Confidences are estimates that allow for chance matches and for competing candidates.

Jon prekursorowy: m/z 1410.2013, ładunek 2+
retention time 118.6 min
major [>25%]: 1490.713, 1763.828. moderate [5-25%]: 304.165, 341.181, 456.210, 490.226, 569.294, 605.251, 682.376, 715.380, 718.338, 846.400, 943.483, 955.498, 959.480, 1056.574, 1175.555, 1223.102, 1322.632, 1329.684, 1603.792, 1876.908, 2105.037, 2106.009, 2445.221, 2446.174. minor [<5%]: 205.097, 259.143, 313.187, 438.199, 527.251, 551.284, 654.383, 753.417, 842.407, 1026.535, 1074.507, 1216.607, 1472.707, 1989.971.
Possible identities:
- GFVAPSGVDLIC(cam)IPAFTDIQIDGEER - 99%
Share of listed intensity explained: 84%; Bonds covered: 17 of 25; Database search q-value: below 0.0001; Protein match: Stage V sporulation protein S (spoVS, P45693); Protein's organism: Bacillus subtilis; Residues whose order the peaks leave open: G1-F2, P5-V8, P14-A15, G23-R26
Fragment assignments:
b2+: 205.097
b3+: 304.165
internal-PSGV: 341.181
internal-PSGVD: 456.210
y4+: 490.226
internal-PSGVDL: 569.294
y5+: 605.251
b8+: 715.380
y6+: 718.338
y7+: 846.400
b10+: 943.483
y8+: 959.480
b11+: 1056.574
y9+: 1074.507
y10+: 1175.555
b12+: 1216.607
y22++: 1223.102
y11+: 1322.632
b13+: 1329.684
y13-H2O+: 1472.707
y13+: 1490.713
y14+: 1603.792
y15+: 1763.828
y16+: 1876.908
y17+: 1989.971
y18+: 2105.037
y22+: 2445.221

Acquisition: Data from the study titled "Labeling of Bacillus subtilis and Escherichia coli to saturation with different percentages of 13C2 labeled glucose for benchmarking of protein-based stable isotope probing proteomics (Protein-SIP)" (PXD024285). The study covers Escherichia coli and Bacillus subtilis subsp. subtilis 6051-HGW. Sample details: strain: ATCC 6051; material: cells; medium: Bacillus minimal medium with glucose; treatment: glucose-2-13C labeling; dose: 0% 13C2 glucose (natural abundance). Protease for the digest: trypsin. Mass spectrometer: Q Exactive Plus. Fragmentation method: HCD.